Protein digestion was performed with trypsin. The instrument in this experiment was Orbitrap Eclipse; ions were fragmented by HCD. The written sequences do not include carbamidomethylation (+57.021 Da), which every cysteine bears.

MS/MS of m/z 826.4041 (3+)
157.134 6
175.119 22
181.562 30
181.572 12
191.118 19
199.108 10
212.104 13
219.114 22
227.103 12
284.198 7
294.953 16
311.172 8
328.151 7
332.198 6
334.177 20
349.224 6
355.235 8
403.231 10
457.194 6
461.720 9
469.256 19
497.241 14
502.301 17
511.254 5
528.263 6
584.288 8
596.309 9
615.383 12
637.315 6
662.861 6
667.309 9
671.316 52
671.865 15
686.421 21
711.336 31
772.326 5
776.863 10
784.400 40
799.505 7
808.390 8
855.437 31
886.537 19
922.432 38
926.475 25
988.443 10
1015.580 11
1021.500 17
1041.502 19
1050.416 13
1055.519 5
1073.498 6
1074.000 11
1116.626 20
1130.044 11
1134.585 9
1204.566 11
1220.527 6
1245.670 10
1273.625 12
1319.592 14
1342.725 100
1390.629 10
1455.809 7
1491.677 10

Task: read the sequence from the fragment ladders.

The precursor m/z of 826.4041 at charge 3+ translates to a neutral mass of 2476.190 Da.

y series from the C-terminal end, starting value H2O + H+ (19.018):
y1 175.119: +156.101 = R
y3 469.256: +294.137 = tentatively F + F
y4 584.288: +115.032 = D
y5 671.316: +87.028 = S
y6 784.400: +113.084 = L/I
y7 855.437: +71.037 = A
y8 926.475: +71.038 = A
y9 1041.502: +115.027 = D
y10 1204.566: +163.064 = Y
y11 1319.592: +115.026 = D
y12 1390.629: +71.037 = A
y13 1491.677: +101.048 = T
Step from the final y ion to the whole peptide (MH+): 985.52 = a stretch of undetermined residues

b series from the N-terminal end, starting value H+ (1.007):
b2 219.114: +218.107 = a gap, perhaps A + F
b3 332.198: +113.084 = L/I
b ion 502.301: +170.103 = a gap, perhaps A + V, or G + L/I
b ion 1273.625: +771.324 = a stretch of undetermined residues

From b 502.301, y 1491.677 and the neutral mass: 484.23 = a stretch of undetermined residues

Reading, N- to C-terminus: {218.107}L{170.103}{484.23}TADYDAALSD{294.137}R (unresolved stretches are given as masses). Leu and Ile weigh the same, so both are written L.

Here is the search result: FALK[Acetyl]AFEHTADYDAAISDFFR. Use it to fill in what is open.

218.107 Da is FA, whose residues add up to 218.106.
170.103 Da is K[Acetyl], whose residues add up to 170.106.
484.23 Da is AFEH, whose residues add up to 484.207.
294.137 Da is FF, whose residues add up to 294.137.
The peptide's calculated mass is 2476.170 Da.

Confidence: 99%
Annotated peaks: y1 = 175.119, a2 = 191.118, b2 = 219.114, b3 = 332.198, int(ALK[Acetyl]) = 355.235, y3 = 469.256, b4 = 502.301, y4 = 584.288, b11^2 = 637.315, y5 = 671.316, y6 = 784.400, y7 = 855.437, y8 = 926.475, y17^2 = 988.443, y9 = 1041.502, y18^2 = 1073.498, y18^2 M+1 = 1074.000, y19^2 = 1130.044, y10 = 1204.566, b11 = 1273.625, y11 = 1319.592, y12 = 1390.629, y13 = 1491.677